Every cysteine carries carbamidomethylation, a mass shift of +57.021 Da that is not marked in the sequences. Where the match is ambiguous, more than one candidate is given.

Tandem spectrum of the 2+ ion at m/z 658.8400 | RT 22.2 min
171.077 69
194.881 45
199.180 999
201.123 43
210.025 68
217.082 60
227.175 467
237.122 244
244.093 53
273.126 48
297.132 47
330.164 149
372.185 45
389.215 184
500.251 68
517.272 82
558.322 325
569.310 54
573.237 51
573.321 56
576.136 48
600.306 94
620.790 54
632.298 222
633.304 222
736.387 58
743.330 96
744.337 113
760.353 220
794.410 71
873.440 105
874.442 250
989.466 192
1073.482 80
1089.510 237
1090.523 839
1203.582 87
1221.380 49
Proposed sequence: LITDLQDQNQK at M+1
Match probability: 0.90
Competing matches: n/a
Elemental formula: C55H94N16O21 | Explained intensity: 57% | Protein match: Kinesin-1 heavy chain (KIF5B, P33176) | Location: 729-739 | Taxon: Homo sapiens | Observed mass: 1315.665 Da (M+1 peak) | Residues the ladder does not order: T3-D4, N9-K11
Annotation: 199.180 [a2], 217.082 [TD internal], 227.175 [b2], 244.093 [QD internal], 330.164 [ITD internal], 372.185 [y3-NH3], 389.215 [y3], 517.272 [y4], 632.298 [y5], 633.304 [y5 M+1], 743.330 [y6-NH3], 744.337 [y6-NH3 M+1], 760.353 [y6], 873.440 [y7], 874.442 [y7 M+1], 1089.510 [y9]

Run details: Taxon: Homo sapiens. The study examines how the apoptosis signal-regulating kinase (ASK1, ASK2, ASK3) signalosome assembles and what its stoichiometry is in human cells under stress from the lipid electrophile 4-hydroxynonenal (HNE). Tagged and endogenous ASK proteins were immunoprecipitated from cells treated with HNE or ethanol vehicle, with control pull-downs and ASK1 siRNA knockdown, then analysed by targeted mass spectrometry with calibration curves. Complexes were also separated by size exclusion chromatography. Sample conditions: treatment: HNE; extract: size exclusion chromatography fractions; fraction: 7. Protease for the digest: trypsin. The data were collected using HCD fragmentation.